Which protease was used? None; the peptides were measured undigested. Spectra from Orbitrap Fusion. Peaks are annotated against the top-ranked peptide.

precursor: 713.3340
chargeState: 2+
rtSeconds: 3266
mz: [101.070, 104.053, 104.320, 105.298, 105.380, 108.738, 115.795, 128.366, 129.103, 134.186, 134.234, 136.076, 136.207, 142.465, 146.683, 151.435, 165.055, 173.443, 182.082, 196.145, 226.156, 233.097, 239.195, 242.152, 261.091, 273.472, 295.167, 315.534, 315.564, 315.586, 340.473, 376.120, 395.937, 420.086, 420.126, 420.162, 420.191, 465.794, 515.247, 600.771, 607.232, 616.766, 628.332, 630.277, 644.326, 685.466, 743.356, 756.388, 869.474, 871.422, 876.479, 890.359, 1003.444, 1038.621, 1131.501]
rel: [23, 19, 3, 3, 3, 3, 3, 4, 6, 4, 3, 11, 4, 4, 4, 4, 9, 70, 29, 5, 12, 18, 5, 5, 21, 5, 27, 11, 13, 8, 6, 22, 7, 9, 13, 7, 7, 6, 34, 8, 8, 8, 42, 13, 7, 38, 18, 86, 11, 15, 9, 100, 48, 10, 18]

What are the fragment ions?
* 182.082 = y1 +Y
* 295.167 = y2 +L
* 261.091 = b2 +ME
* 376.120 = b3 +D
* 890.359 = b8
* 1003.444 = b9 +I
* 1131.501 = b10 +Q
* 233.097 = a2
* 515.247 = int. PKSSD
* 628.332 = int. PKSSDI
* 101.070 = immonium Q
* 104.053 = immonium M
* 136.076 = immonium Y

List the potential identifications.
  MEDPKSSDIQLY | secure, 99%

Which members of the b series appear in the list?
b2, b3, b8, b9 and b10.

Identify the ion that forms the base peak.
At m/z 890.359 the ion is b8, which denotes the first 8 residues (MEDPKSSD), charge 1+.